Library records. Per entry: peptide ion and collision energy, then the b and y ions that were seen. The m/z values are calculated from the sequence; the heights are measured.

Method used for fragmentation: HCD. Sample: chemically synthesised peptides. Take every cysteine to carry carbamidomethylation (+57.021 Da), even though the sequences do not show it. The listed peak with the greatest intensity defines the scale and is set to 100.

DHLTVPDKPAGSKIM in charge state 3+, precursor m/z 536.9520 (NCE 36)
150.058	22	y1
253.093	100	b2
263.142	10	y2
352.194	40	y7^2
366.177	35	b3
416.241	4	y8^2
453.738	1	b8^2
467.225	17	b4
473.755	1	y9^2
478.269	2	y4
502.264	1	b9^2
522.281	11	y10^2
535.291	5	y5
537.783	1	b10^2
566.293	9	b5
571.816	1	y11^2
606.328	5	y6
609.809	1	b12^2
622.339	1	y12^2
663.346	1	b6
673.857	1	b13^2
678.881	1	y13^2
703.381	14	y7
730.399	1	b14^2
778.373	1	b7
831.476	1	y8
906.468	1	b8
946.503	1	y9
1043.555	3	y10

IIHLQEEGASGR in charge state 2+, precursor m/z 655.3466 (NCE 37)
175.119	38	y1
227.175	7	b2
364.234	75	b3
390.210	6	y4
447.231	28	y5
542.263	49	y10^2
576.274	25	y6
705.316	34	y7
833.375	100	y8
946.459	96	y9
1083.518	39	y10

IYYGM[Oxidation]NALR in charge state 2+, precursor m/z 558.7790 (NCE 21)
175.119	4	y1
277.155	60	b2
288.203	2	y2
310.663	1	y5^2
339.174	1	y6^2
359.240	1	y3
420.705	46	y7^2
440.218	7	b3
473.283	3	y4
497.239	1	b4
502.237	25	y8^2
620.318	3	y5
644.275	1	b5
677.340	30	y6
758.318	1	b6
829.355	1	b7
840.403	100	y7
942.439	1	b8
1003.467	11	y8

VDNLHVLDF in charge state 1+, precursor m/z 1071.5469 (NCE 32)
329.146	24	b3
442.230	8	b4
579.289	100	b5
630.325	18	y5
678.357	66	b6
791.441	11	b7
906.468	12	b8

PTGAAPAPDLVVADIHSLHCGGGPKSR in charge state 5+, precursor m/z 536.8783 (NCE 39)
175.119	10	y1
199.108	11	b2
244.153	1	y4^2
256.129	15	b3
262.151	7	y2
272.664	2	y5^2
327.166	43	b4
329.685	3	y7^2
390.246	2	y3
398.203	100	b5
409.701	10	y8^2
431.547	16	y12^3
469.242	9	y13^3
478.230	19	y9^2
487.299	6	y4
495.256	12	b6
507.584	4	y14^3
531.263	11	y15^3
534.772	5	y10^2
544.320	5	y5
564.286	9	y16^3
566.293	24	b7
578.288	21	y11^2
597.309	2	y17^3
601.342	7	y6
646.817	28	y12^2
658.363	23	y7
673.346	1	y19^3
703.359	16	y13^2
760.873	11	y14^2
778.373	10	b9
796.392	20	y15^2
818.394	24	y8
845.926	15	y16^2
863.462	1	b18^2
891.457	3	b10
895.460	5	y17^2
952.002	1	y18^2
955.453	17	y9
990.525	1	b11
1009.515	1	y19^2
1068.537	8	y10
1155.569	13	y11
1292.628	4	y12
1591.776	1	y15

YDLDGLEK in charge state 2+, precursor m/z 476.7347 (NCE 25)
147.113	6	y1
276.155	4	y2
279.098	55	b2
337.690	3	y6^2
389.239	1	y3
392.182	4	b3
446.261	17	y4
507.209	2	b4
561.288	32	y5
674.372	100	y6
789.399	74	y7
806.357	2	b7

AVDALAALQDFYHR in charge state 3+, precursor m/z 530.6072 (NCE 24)
156.593	1	y2^2
171.113	29	b2
175.119	3	y1
286.140	11	b3
311.658	1	y4^2
312.178	4	y2
357.177	6	b4
369.172	1	y5^2
433.201	2	y6^2
470.261	2	b5
475.241	3	y3
489.743	5	y7^2
525.262	10	y8^2
541.298	1	b6
560.780	26	y9^2
612.335	1	b7
617.322	18	y10^2
622.310	4	y4
652.841	15	y11^2
710.354	100	y12^2
725.419	1	b8
737.337	6	y5
759.889	3	y13^2
865.395	8	y6
978.479	5	y7
1049.516	5	y8
1120.553	3	y9
1233.637	1	y10

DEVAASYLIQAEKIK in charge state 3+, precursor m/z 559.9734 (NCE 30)
147.113	12	y1
245.077	100	b2
260.197	8	y2
344.145	15	b3
358.719	1	y6^2
388.292	8	y3
415.182	3	b4
415.261	2	y7^2
471.803	5	y8^2
517.334	5	y4
553.334	10	y9^2
588.372	16	y5
596.850	31	y10^2
632.369	42	y11^2
667.888	85	y12^2
716.430	32	y6
717.422	66	y13^2
736.315	1	b7
829.514	38	y7
942.598	21	y8
1105.662	9	y9
1192.694	10	y10
1263.731	4	y11